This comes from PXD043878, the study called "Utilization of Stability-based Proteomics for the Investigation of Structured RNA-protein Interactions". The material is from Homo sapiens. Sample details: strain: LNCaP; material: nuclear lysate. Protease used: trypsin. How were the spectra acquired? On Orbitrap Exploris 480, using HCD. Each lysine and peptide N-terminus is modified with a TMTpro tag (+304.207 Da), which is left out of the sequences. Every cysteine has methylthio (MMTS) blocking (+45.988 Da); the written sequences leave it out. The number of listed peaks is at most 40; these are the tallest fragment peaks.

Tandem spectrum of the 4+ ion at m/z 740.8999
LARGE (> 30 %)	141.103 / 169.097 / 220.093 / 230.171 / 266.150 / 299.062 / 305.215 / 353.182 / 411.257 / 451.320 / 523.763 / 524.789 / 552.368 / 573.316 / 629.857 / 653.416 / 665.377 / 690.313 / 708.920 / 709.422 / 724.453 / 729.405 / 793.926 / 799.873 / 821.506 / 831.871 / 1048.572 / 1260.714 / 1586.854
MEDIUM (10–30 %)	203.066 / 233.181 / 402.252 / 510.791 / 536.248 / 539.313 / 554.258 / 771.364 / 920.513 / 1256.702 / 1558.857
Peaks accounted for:
451.320: y1+
552.368: y2+
653.416: y3+
724.453: y4+
821.506: y5+
411.257: y5++
920.513: b6+
1048.572: b7+
524.789: b7++
573.316: b8++
629.857: b9++
665.377: b10++
729.405: b11++
1586.854: b12+
793.926: b12++
402.252: y5-H2O++
1558.857: a12+
141.103: PA-CO internal
169.097: PA internal
266.150: PPA internal
353.182: PPAS internal
305.215: tag ion
Peptide candidates:
* RATASEQPLAQEPPASGGSPATTK (99%)
Formula: C114[13C]14H212N32[15N]4O43; Theoretical neutral mass: 2959.5860 Da; Precursor mass error: -5.2 ppm; Cleavages seen: 12 of 23; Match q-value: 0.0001; Neutral mass: 2959.570 Da; Stretches of unproven order: R1-E6, P13-S19